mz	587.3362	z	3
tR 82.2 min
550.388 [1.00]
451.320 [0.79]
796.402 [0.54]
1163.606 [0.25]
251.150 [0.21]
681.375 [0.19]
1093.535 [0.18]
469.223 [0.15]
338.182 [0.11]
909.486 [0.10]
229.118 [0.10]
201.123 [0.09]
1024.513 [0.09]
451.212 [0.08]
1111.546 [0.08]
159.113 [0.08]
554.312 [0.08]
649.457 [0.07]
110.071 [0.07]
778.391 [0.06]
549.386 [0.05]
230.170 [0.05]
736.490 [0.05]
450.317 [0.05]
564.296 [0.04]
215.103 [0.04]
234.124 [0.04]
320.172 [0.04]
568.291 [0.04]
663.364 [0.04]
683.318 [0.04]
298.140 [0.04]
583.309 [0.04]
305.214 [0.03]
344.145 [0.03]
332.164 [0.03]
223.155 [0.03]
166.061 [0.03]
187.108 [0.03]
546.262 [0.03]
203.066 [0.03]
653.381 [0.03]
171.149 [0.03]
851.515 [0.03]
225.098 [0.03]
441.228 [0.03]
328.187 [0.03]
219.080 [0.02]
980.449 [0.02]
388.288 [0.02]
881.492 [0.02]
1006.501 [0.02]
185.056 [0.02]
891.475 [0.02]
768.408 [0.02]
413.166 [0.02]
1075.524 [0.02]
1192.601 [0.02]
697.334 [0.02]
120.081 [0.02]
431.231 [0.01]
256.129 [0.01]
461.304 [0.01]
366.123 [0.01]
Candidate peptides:
#1 LHSMIVDLDSVVK[+304.2071] - 99%
Mods: a TMTpro tag on K13
Chemical formula: C72[13C]7H135N17[15N]2O23S
Mass error: -0.4 ppm
Share of listed intensity explained: 84%
Taxon: Rattus norvegicus
Measured neutral mass: 1758.987 Da
Residues the ladder does not order: L1-H2, I5-V6
Peak labels: 110.071 [Imm-H], 159.113 [int(SV-CO)], 185.056 [int(DS-H2O)], 187.108 [int(SV)], 201.123 [int(DL-CO)], 203.066 [int(DS)], 215.103 [int(VD)], 219.080 [int(SM)], 223.155 [a2], 225.098 [int(HS)], 229.118 [int(DL)], 251.150 [b2], 305.214 [cleaved tag], 320.172 [b3-H2O], 328.187 [int(IVD)], 332.164 [int(SMI)], 338.182 [b3], 344.145 [int(DLD)], 431.231 [int(SMIV)], 441.228 [a4], 451.212 [b4-H2O], 451.320 [y1], 469.223 [b4], 550.388 [y2], 564.296 [b5-H2O], 649.457 [y3], 653.381 [a6], 663.364 [b6-H2O], 681.375 [b6], 736.490 [y4], 768.408 [a7], 778.391 [b7-H2O], 796.402 [b7], 851.515 [y5], 881.492 [a8], 891.475 [b8-H2O], 909.486 [b8], 1006.501 [b9-H2O], 1024.513 [b9], 1093.535 [b10-H2O], 1111.546 [b10], 1192.601 [b11-H2O]

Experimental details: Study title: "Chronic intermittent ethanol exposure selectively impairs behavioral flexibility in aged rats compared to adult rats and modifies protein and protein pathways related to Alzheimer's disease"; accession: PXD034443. The sample is from Rattus norvegicus. Recorded for this sample: material: hippocampus; time: young adult (8 weeks old at start); tmt mix: ethanol gavage and water gavage rats; fraction: 1. Enzyme used for proteolysis: trypsin. Instrument | Q Exactive HF.